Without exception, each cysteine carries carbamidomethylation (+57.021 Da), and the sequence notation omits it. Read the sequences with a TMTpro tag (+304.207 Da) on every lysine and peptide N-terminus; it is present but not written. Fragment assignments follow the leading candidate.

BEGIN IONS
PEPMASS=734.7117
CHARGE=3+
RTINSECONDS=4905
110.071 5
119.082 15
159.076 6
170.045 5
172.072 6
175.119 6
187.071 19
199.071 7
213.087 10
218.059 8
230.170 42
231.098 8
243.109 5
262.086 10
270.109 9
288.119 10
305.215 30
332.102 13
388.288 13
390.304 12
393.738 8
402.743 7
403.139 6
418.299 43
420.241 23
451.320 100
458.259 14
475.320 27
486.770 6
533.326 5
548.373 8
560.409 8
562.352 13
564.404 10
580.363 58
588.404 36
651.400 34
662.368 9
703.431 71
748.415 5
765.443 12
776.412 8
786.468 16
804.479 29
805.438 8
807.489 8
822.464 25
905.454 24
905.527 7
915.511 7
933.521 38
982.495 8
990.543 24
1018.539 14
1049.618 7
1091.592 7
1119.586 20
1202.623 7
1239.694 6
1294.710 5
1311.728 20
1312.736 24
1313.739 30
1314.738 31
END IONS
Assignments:
451.32: y1 +K
580.36: y2 +E
651.40: y3 +A
765.44: y4 +N
822.46: y5 +G
982.50: y6 +C
418.30: b1 +I
475.32: b2 +G
588.40: b3 +L
703.43: b4 +D
804.48: b5 +T
933.52: b6 +E
990.54: b7 +G
1119.59: b8 +E
562.35: y2-H2O
748.42: y4-NH3
805.44: y5-NH3
786.47: b5-H2O
915.51: b6-H2O
1202.62: b9-H2O
390.30: a1
560.41: a3
905.53: a6
1091.59: a8
159.08: internal EG-CO
172.07: internal GN
187.07: internal EG
213.09: internal TE-H2O
218.06: internal CG
231.10: internal TE
243.11: internal GNA
262.09: internal TC
270.11: internal TEG-H2O
288.12: internal TEG
332.10: internal CGN
403.14: internal CGNA
305.22: whole tag
Assignment: IGLDTEGETCGNAEK
How sure: firm
Other candidates: -
Modified residues: only the fixed ones; Elemental formula: C79[13C]14H154N20[15N]4O34S; Calculated mass: 2201.1131 Da; Bonds covered: 14 of 14; Source protein: Uroporphyrinogen-III synthase (Mgu, P10746); Position in protein: 110-124; Species: Homo sapiens; Precursor neutral mass: 2201.113 Da

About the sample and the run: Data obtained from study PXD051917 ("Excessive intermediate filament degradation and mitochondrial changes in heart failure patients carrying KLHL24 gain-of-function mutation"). The sample under study is from Homo sapiens. Proteins were digested with trypsin. The instrument in this experiment was Orbitrap Exploris 480; ions were fragmented by HCD.